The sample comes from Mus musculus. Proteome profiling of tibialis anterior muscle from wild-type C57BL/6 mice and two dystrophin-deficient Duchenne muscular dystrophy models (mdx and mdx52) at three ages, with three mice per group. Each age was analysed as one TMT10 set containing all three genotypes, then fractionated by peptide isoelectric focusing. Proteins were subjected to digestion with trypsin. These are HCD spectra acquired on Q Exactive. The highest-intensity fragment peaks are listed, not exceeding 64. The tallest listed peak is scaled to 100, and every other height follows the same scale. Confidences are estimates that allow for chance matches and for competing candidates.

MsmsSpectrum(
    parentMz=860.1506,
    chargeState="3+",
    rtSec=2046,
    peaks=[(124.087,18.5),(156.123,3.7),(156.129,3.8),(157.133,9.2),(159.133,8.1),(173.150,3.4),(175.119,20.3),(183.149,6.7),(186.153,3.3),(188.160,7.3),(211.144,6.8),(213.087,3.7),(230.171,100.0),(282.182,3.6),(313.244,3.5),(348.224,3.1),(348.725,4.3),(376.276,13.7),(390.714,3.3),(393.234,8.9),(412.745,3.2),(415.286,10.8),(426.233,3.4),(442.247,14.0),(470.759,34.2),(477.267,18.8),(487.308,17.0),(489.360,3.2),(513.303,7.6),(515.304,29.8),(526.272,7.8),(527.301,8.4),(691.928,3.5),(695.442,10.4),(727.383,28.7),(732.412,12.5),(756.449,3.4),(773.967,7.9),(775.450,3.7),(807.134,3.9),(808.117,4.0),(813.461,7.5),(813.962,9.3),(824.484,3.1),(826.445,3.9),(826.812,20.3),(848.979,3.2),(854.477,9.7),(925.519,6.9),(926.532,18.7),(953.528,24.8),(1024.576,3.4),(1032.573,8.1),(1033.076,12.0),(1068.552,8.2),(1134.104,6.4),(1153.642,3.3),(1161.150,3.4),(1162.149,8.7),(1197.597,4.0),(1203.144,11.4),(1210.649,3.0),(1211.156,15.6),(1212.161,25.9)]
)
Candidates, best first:
* [+229.1629]-GK[+100.0160]PDVVVK[+229.1629]EDEEYK[+229.1629]R (confidence 90%)
Mods: a TMT 6/10/11-plex tag on the N-terminus, succinylation on K2, a TMT 6/10/11-plex tag on K8 and a TMT 6/10/11-plex tag on K14
Molecular formula: C106[13C]12H191N24[15N]3O36
Error: +1.6 ppm
Share of listed intensity explained: 51%
Protein match: Acetyl-CoA acetyltransferase, mitochondrial (Acat1, Q8QZT1)
Residues: 241-255
Order taken from the database: G1-K2, P3-D4, V7-K8, Y13-K14
Ion assignments: y1 = 175.119; y3 = 695.442; y3(2+) = 348.224; y4 = 824.484; y4(2+) = 412.745; y5 = 953.528; y5(2+) = 477.267; y6 = 1068.552; y7 = 1197.597; y11(2+) = 926.532; y13(2+) = 1032.573; b2 = 515.304; b4 = 727.383; b5 = 826.445; b6 = 925.519; b10(2+) = 813.461; y6-17(2+) = 526.272; a2 = 487.308; precursor-17(3+) = 854.477; whole tag = 230.171; b10(2+)+i = 813.962; y13(2+)+i = 1033.076